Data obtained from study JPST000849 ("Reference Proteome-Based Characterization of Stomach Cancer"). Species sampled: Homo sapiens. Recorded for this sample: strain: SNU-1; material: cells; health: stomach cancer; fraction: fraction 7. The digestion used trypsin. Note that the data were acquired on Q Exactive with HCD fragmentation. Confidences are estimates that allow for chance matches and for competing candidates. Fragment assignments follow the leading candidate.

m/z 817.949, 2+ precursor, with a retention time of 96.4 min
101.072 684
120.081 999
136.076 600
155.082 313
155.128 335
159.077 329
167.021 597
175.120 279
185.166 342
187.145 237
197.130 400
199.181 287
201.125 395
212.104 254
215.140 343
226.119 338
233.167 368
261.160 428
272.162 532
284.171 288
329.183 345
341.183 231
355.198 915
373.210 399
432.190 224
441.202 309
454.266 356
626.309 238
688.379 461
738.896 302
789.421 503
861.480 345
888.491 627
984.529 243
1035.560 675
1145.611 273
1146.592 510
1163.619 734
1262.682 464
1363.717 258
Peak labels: Imm-F (120.081) | b4-H2O (355.198) | y10 (1163.619) | Imm-Q (101.072) | y9 (1035.560) | y8 (888.491) | b3 (272.162) | y10-NH3 (1146.592) | y7 (789.421) | y11 (1262.682) | y6 (688.379) | int FI (261.160) | int LT-H2O (197.130) | b4 (373.210) | int TV (201.125) | int FI-CO (233.167) | b5-H2O (454.266) | int TVQ (329.183) | int LT (215.140) | y1 (155.128) | b2 (159.077) | y2 (284.171) | y10-H2O (1145.611) | y12 (1363.717) | int LT-CO (187.145)
Best hit: SALTVQFVTGSFIEK(+8.01)
Reliability: 99%
PTMs: a heavy SILAC label on K15
Calculated mass: 1633.8807 Da
Intensity explained: 71%
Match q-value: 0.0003
Species: Homo sapiens
Observed mass: 1633.883 Da
Residues whose order the peaks leave open: S1-A2, G10-I13